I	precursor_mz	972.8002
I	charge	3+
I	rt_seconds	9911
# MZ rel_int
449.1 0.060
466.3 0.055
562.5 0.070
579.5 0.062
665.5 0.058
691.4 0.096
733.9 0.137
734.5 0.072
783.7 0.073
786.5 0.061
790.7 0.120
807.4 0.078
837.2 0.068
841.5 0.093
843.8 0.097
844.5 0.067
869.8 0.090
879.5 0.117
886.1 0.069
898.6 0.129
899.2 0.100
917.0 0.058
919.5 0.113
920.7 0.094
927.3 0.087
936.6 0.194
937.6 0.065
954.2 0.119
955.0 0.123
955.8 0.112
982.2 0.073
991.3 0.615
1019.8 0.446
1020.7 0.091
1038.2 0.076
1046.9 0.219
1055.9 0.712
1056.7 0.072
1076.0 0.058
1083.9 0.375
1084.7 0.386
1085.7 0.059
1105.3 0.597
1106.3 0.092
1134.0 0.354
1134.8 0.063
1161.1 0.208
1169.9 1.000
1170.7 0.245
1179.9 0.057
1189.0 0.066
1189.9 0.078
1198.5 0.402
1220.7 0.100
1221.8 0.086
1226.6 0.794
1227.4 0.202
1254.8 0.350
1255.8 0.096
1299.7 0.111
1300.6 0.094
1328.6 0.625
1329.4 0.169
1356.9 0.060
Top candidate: [+57.0215]-GFGFIEVEGQDDVFVHFSAIQGEGFK
Confidence: about even
Precursor neutral mass: 2915.379 Da
Explained peaks:
- 466.3: b4
- 579.5: b5
- 665.5: y6
- 733.9: y13^2
- 783.7: y14^2
- 790.7: b14-18^2
- 807.4: b7
- 886.1: y24^3
- 898.6: y16^2
- 936.6: y9 or b8
- 991.3: y18^2 or b17^2
- 1055.9: y19^2
- 1083.9: y10
- 1105.3: y20^2
- 1169.9: y21^2
- 1220.7: y11
- 1221.8: y11 M+1
- 1226.6: y22^2
- 1299.7: y23^2
- 1328.6: y24^2

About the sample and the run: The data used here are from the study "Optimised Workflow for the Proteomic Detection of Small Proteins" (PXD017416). Organism of origin: Bacillus subtilis subsp. subtilis str. 168. Sample conditions: strain: 168 trp+; material: cells; extract: trypsin digest; method: LTQ Orbitrap Elite, CID. Digestion of the proteins employed trypsin. MS2 fragmentation method: CID. Low-resolution MS/MS; allow 0.5 m/z on fragment masses.